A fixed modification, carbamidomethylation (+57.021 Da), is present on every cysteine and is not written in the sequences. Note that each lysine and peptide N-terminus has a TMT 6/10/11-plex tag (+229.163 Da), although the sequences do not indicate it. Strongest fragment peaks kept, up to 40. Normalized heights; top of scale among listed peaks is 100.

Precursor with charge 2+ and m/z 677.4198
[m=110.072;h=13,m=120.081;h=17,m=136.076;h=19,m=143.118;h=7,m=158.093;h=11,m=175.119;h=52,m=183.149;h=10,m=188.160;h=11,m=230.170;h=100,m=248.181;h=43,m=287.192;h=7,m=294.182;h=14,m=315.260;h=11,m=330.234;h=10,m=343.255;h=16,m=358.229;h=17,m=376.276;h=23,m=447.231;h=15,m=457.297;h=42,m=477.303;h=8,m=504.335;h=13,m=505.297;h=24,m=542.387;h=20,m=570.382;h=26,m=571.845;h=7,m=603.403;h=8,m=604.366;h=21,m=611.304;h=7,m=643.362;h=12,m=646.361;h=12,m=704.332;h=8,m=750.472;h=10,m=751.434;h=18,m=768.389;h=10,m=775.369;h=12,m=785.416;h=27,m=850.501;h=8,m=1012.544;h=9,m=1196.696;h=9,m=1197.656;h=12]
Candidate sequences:
1. GAFVFVQK - very strong, 99%
Modified residues: only the fixed ones
Precursor mass error: +2.1 ppm
Backbone bonds with an ion: 7 of 7
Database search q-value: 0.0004
Peaks accounted for: 376.28 [y1 +K], 504.34 [y2 +Q], 603.40 [y3 +V], 750.47 [y4 +F], 287.19 [b1 +G], 358.23 [b2 +A], 505.30 [b3 +F], 604.37 [b4 +V], 751.43 [b5 +F], 850.50 [b6 +V], 330.23 [a2], 477.30 [a3], 120.08 [imm. F], 230.17 [intact tag]

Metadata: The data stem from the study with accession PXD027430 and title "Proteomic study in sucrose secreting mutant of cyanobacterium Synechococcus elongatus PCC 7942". Sample from Synechococcus elongatus PCC 7942 = FACHB-805. Recorded for this sample: strain: PCC 7942. The protein sample was treated with trypsin for digestion. Acquisition instrument: Q Exactive HF.